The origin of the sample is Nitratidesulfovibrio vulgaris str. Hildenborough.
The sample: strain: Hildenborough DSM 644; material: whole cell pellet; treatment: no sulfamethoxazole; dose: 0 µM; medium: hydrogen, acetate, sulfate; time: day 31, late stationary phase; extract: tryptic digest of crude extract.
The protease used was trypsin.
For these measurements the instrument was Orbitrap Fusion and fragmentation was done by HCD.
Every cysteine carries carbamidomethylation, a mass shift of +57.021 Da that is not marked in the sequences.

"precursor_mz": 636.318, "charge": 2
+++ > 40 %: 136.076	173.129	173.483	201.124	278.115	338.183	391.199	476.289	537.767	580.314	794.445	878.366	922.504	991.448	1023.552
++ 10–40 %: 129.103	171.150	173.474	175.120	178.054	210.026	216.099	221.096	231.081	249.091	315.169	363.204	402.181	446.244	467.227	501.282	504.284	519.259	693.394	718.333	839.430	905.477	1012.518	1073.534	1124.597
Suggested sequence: M(ox)TTQTIIEYR [confident, 99%]
Modifications: oxidation on M1 | Matched intensity: 39% | Species: Nitratidesulfovibrio vulgaris | Order not shown by the fragments: none
Peaks accounted for: y1 at 175.120, y2 at 338.183, y3 at 467.227, y4 at 580.314, y5 at 693.394, y6 at 794.445, y7 at 922.504, y8 at 1023.552, y9 at 1124.597, b2 at 249.091, y7-NH3 at 905.477, b2-H2O at 231.081, a2 at 221.096, imm(Y) at 136.076